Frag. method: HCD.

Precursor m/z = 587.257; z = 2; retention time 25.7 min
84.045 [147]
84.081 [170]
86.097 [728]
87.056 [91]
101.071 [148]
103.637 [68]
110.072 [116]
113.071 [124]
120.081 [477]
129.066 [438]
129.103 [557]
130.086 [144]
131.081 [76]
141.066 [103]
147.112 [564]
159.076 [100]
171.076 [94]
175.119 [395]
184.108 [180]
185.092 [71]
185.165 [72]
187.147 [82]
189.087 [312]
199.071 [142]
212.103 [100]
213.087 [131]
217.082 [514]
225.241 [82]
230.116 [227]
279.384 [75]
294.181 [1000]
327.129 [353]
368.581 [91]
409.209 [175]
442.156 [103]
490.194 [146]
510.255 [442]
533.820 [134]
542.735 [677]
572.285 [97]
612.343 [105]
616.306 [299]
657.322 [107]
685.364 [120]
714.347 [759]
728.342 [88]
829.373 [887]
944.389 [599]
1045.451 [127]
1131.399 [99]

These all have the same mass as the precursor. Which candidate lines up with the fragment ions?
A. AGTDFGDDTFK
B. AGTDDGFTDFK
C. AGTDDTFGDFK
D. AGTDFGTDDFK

Candidate B.

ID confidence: 99%
Ion assignments: 294.18 = y2, 829.37 = y7, 714.35 = y6, 542.74 = y10-H2O(2+), 944.39 = y8, 147.11 = y1, 129.10 = y1-H2O, 217.08 = internal TD, 120.08 = immonium F, 510.26 = y4, 129.07 = b2, 327.13 = b4-H2O, 189.09 = internal TD-CO, 230.12 = b3, 409.21 = y3, 84.08 = immonium K-NH3, 101.07 = a2, 130.09 = y1-NH3, 199.07 = internal TD-H2O, 1045.45 = y9, 657.32 = y5, 141.07 = internal GT-H2O, 442.16 = b5-H2O, 159.08 = internal GT, 212.10 = b3-H2O, 131.08 = internal GT-CO